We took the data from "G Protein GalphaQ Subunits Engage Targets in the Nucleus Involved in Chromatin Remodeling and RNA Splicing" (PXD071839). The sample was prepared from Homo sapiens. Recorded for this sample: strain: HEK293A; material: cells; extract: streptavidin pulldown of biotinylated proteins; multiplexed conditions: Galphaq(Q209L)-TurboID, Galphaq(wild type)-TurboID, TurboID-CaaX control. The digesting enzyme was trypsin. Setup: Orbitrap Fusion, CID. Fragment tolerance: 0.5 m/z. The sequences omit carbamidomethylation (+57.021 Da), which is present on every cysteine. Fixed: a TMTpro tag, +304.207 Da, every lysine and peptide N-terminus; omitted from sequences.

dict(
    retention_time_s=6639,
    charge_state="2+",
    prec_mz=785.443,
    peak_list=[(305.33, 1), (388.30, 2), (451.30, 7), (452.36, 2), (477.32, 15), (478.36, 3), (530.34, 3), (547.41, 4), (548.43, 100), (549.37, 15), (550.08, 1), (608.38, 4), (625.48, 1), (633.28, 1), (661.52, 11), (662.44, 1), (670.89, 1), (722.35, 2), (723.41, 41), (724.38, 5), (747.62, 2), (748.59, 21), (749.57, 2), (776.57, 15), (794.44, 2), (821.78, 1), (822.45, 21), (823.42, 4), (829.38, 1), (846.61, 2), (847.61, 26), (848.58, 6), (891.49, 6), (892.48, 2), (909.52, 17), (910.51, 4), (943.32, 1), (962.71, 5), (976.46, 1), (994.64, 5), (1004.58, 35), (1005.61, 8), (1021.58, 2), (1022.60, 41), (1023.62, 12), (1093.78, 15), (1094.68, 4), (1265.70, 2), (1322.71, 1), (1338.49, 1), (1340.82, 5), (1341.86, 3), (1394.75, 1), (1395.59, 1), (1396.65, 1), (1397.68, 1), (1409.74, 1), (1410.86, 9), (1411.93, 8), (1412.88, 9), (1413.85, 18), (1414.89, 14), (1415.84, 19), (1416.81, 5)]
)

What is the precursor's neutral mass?
By the relation M = (m/z − 1.00728) × 2, M is 1568.871 Da.

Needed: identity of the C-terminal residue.
The residue is lysine (K).

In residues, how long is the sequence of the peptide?
The peptide is 9 residues long.

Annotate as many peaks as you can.
y1 451.30
y1 M+1 452.36
b2 477.32
b2 M+1 478.36
y2-H2O 530.34
y7++ 547.41
y2 548.43
y2 M+1 549.37
b3 608.38
y3 661.52
y3 M+1 662.44
b4 723.41
b4 M+1 724.38
y4 748.59
y4 M+1 749.57
parent-H2O++ 776.57
b5 822.45
b5 M+1 823.42
y5 847.61
y5 M+1 848.58
b6-H2O 891.49
b6 909.52
b6 M+1 910.51
y6 962.71
a7 994.64
b7-H2O 1004.58
b7-H2O M+1 1005.61
b7 1022.60
b7 M+1 1023.62
y7 1093.78
y7 M+1 1094.68

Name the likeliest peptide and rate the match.
* GDMDVSLPK (firm)

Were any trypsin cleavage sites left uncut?
No missed sites.